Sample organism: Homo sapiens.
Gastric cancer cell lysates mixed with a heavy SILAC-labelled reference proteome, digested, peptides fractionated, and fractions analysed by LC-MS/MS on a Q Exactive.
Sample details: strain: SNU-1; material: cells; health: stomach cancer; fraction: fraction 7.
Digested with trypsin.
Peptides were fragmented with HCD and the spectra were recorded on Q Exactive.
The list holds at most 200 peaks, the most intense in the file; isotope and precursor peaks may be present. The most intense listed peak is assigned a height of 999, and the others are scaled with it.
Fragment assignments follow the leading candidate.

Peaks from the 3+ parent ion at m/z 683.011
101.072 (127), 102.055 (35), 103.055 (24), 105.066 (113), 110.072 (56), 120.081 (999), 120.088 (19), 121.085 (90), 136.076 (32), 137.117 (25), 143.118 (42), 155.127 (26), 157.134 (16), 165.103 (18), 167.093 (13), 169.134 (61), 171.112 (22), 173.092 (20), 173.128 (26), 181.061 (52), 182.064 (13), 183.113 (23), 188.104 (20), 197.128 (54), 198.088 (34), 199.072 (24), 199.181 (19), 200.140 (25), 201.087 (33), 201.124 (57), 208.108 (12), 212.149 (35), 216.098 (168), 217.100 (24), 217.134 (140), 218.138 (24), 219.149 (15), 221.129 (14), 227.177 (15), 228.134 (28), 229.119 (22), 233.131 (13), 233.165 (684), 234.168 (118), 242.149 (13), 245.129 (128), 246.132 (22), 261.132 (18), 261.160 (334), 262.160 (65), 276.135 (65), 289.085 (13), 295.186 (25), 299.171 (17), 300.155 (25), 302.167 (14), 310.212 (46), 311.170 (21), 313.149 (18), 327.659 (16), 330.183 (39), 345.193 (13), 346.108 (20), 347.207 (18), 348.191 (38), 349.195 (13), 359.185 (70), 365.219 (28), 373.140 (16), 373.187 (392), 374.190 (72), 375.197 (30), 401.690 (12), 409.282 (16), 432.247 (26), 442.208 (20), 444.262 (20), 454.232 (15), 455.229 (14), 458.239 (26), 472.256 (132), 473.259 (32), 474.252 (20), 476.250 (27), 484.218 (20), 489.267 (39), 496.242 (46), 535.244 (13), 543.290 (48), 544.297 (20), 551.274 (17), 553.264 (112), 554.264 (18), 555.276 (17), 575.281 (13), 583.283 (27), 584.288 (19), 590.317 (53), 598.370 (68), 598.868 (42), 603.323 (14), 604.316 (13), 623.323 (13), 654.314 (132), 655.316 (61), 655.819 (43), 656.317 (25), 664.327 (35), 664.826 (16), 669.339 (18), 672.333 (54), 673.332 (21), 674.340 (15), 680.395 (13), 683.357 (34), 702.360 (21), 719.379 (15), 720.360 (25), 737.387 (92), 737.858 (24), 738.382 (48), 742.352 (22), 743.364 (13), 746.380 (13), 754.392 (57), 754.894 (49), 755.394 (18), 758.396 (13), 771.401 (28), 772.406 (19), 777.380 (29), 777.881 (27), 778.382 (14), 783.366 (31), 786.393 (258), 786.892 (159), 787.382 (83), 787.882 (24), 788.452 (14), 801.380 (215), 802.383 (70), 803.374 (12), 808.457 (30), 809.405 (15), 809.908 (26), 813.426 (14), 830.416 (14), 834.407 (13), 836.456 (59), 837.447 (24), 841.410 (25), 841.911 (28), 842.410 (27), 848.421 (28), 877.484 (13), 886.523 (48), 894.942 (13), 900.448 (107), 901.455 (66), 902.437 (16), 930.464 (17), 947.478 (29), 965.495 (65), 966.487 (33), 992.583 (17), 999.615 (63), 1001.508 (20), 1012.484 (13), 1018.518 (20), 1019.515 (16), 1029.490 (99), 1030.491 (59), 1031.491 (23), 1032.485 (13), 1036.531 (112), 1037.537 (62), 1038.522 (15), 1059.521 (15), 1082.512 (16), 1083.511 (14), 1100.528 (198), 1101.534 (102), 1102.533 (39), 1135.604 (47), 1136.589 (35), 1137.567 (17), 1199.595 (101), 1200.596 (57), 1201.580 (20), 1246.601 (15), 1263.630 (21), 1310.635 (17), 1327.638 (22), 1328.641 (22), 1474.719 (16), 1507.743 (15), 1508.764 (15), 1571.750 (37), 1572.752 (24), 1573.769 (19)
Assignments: y1 at 155.127, y2 at 212.149, y3 at 359.185, y4 at 496.242, y5 at 553.264, y6 at 654.314, y6++ at 327.659, y7 at 801.380, y8 at 900.448, y9 at 1029.490, y10 at 1100.528, y11 at 1199.595, y12 at 1327.638, y12++ at 664.327, y13 at 1474.719, y13++ at 737.858, y14++ at 786.393, b2 at 261.160, b3 at 348.191, b4 at 476.250, b7 at 848.421, y1-H2O at 137.117, y3-CH4SO at 295.186, y4-CH4SO at 432.247, y5-CH4SO at 489.267, y6-CH4SO at 590.317, y7-H2O at 783.366, y8-NH3++ at 442.208, y9-CH4SO at 965.495, y10-CH4SO at 1036.531, y10-H2O at 1082.512, y11-CH4SO at 1135.604, y12-NH3 at 1310.635, y14-CH4SO++ at 754.392, y14-H2O++ at 777.380, y15-H2O++ at 841.410, y15-NH3++ at 841.911, b3-H2O at 330.183, b4-H2O at 458.239, b6-H2O at 702.360, b7-H2O at 830.416, b8-NH3 at 930.464, b9-NH3 at 1001.508, a2 at 233.165, int. VA-CO at 143.118, int. VA at 171.112, int. AE-CO at 173.092, int. LS-CO at 173.128, int. LS-H2O at 183.113, int. SQ-CO at 188.104, int. SQ-H2O at 198.088, int. QV-CO at 200.140, int. AE at 201.087, int. LS at 201.124, int. SQ at 216.098, int. PF-CO at 217.134, int. QV at 228.134, int. EV at 229.119, int. PF at 245.129, int. FQ at 276.135, int. QVA at 299.171, int. VAE at 300.155, int. SQP at 313.149, int. QPF at 373.187, int. PFQV at 472.256, int. PFQVA at 543.290, int. PFQVAE at 672.333, Imm-Q at 101.072, Imm-E at 102.055, Imm-H at 110.072, Imm-F at 120.081, Imm-F iso1 at 121.085, int. SQ iso1 at 217.100, int. PF-CO iso1 at 218.138, a2 iso1 at 234.168, int. PF iso1 at 246.132, b2 iso1 at 262.160, b3 iso1 at 349.195, int. QPF iso1 at 374.190, int. PFQV iso1 at 473.259, int. PFQVA iso1 at 544.297, y5 iso1 at 554.264, y6 iso1 at 655.316, y6 iso2 at 656.317, y12++ iso1 at 664.826, int. PFQVAE iso1 at 673.332, int. PFQVAE iso2 at 674.340, y14-CH4SO++ iso1 at 754.894, y14-CH4SO++ iso2 at 755.394, y14-H2O++ iso1 at 777.881, y14-H2O++ iso2 at 778.382, y14++ iso1 at 786.892, y7 iso1 at 802.383, y15-NH3++ iso1 at 842.410, y8 iso1 at 901.455, y9 iso1 at 1030.491, y9 iso2 at 1031.491, y9 iso3 at 1032.485, y10-CH4SO iso1 at 1037.537, y10-H2O iso1 at 1083.511, y10 iso1 at 1101.534, y10 iso2 at 1102.533, y11 iso1 at 1200.596, y12 iso1 at 1328.641
Peptide: FLSQPFQVAEVFTGHM[+15.9949]GK[+8.0142] - 99%
PTMs: oxidation on M16 and a heavy SILAC label on K18 | Calculated mass: 2046.0124 Da | Matched intensity: 76% | Bonds covered: 16 of 17 | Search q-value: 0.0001 | From protein: ATP synthase F(1) complex subunit beta, mitochondrial (ATP5F1B, P06576) | Position in protein: 463-480 | Residues the ladder does not order: F1-L2